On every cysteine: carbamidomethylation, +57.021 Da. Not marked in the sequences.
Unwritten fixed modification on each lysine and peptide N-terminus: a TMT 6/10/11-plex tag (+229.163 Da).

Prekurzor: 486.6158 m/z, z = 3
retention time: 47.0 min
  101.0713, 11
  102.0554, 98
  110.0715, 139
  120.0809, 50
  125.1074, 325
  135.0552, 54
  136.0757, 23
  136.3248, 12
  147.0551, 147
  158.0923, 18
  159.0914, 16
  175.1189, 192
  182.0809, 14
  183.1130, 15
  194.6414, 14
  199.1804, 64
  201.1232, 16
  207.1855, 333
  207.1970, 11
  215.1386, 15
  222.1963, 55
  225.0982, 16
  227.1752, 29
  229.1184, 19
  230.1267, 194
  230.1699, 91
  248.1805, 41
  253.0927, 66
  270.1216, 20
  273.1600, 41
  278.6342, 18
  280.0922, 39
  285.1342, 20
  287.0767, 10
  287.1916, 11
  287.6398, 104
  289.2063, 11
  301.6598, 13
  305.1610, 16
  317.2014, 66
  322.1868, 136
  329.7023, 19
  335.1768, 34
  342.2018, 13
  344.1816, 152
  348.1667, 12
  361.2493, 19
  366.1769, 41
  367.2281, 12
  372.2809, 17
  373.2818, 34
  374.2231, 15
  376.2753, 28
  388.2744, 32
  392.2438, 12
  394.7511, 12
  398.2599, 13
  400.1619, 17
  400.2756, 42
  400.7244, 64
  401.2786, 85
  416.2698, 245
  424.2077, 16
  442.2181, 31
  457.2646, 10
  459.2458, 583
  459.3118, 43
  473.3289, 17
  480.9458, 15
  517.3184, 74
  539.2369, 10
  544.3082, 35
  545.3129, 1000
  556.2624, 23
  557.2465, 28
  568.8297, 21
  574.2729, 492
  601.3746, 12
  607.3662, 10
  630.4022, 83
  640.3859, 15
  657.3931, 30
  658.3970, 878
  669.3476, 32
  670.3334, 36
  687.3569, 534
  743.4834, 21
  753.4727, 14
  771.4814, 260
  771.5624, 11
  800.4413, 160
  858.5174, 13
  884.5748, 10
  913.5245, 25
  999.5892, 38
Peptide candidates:
#1 SVELLLDHFR - near certain, 99%
PTMs: only the fixed ones; Precursor mass error: +1.0 ppm; Explained intensity: 78%; Bond coverage: 9 of 9; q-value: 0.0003; Protein match: Uncharacterized protein (E8L03_11095, A0ABX6NFP9); Order not fixed by the main ion series: none
Assigned peaks: 102.0554 imm. E | 110.0715 imm. H | 120.0809 imm. F | 158.0923 y1-NH3 | 175.1189 y1 | 199.1804 int. LL-CO | 201.1232 int. VE-CO | 225.0982 int. DH-CO | 227.1752 int. LL | 229.1184 int. VE | 230.1267 y3++ | 230.1699 cleaved tag | 253.0927 int. DH | 278.6342 y4-H2O++ | 285.1342 int. HF | 287.6398 y4++ | 289.2063 a1 | 305.1610 y2-NH3 | 317.2014 b1 | 322.1868 y2 | 335.1768 y5-H2O++ | 342.2018 int. VEL | 344.1816 y5++ | 366.1769 int. LDH | 388.2744 a2 | 398.2599 b2-H2O | 400.1619 int. DHF | 400.7244 y6++ | 416.2698 b2 | 442.2181 y3-NH3 | 457.2646 y7++ | 459.2458 y3 | 517.3184 a3 | 545.3129 b3 | 556.2624 y4-H2O | 557.2465 y4-NH3 | 568.8297 b8++ | 574.2729 y4 | 630.4022 a4 | 640.3859 b4-H2O | 658.3970 b4 | 669.3476 y5-H2O | 670.3334 y5-NH3 | 687.3569 y5 | 743.4834 a5 | 753.4727 b5-H2O | 771.4814 b5 | 800.4413 y6 | 913.5245 y7 | 999.5892 b7

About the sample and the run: Sample: Oceanidesulfovibrio marinus. Experimental condition: run type: fraction series; strain: CS1; material: cells. Digestion enzyme: trypsin. MS/MS on Q Exactive Plus, fragmentation by HCD.